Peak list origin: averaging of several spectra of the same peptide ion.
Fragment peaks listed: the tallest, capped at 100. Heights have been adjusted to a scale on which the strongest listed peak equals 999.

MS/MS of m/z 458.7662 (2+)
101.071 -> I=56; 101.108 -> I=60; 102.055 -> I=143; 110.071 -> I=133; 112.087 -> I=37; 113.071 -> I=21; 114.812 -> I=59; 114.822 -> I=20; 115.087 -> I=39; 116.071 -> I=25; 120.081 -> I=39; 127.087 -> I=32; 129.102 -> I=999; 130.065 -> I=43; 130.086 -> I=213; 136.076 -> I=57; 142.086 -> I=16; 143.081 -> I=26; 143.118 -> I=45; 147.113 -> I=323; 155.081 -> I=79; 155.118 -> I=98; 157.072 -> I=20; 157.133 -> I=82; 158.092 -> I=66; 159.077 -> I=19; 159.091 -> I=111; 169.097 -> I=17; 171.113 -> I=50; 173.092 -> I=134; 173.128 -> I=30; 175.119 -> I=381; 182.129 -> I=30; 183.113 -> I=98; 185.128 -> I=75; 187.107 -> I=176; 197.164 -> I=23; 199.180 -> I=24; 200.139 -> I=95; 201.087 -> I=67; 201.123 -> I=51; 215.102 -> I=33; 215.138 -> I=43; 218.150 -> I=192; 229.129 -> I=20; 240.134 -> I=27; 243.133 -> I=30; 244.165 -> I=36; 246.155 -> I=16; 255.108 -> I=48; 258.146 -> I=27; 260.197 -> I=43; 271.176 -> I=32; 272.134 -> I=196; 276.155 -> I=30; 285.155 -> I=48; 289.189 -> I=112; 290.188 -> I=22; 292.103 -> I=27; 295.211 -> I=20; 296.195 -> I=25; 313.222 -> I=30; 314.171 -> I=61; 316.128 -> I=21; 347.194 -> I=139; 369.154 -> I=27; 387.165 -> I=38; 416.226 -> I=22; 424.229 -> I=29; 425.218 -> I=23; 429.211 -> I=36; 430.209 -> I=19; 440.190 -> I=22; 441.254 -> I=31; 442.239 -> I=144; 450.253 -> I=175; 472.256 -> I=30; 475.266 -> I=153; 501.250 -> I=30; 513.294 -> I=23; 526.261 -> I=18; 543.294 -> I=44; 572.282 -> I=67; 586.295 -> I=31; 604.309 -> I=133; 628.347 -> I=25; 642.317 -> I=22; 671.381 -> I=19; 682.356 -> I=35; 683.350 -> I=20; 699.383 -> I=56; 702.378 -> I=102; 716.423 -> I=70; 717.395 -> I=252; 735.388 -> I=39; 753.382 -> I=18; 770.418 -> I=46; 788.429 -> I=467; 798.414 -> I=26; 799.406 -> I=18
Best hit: KAIEWAAK (99%)
Monoisotopic mass: 915.5178 Da
Matched intensity: 54%
Stretches of unproven order: none
Fragment matches: 101.108 = a1; 102.055 = Imm-E; 129.102 = y1-H2O; 130.086 = y1-NH3; 147.113 = y1; 159.091 = Imm-W; 182.129 = b2-H2O; 183.113 = b2-NH3; 200.139 = b2; 201.123 = y2-NH3; 218.150 = y2; 271.176 = y3-H2O; 289.189 = y3; 290.188 = y3 isotope; 295.211 = b3-H2O; 296.195 = b3-NH3; 313.222 = b3; 314.171 = internal AIE; 369.154 = internal EWA-H2O; 387.165 = internal EWA; 429.211 = internal IEW; 430.209 = internal IEW isotope; 450.253 = prec-NH3++; 475.266 = y4; 586.295 = y5-H2O; 604.309 = y5; 628.347 = b5; 671.381 = a6; 682.356 = b6-NH3; 683.350 = b6-NH3 isotope; 699.383 = b6; 717.395 = y6; 770.418 = b7; 788.429 = y7

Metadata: Material from Escherichia coli was analysed. Peptides were fragmented with HCD.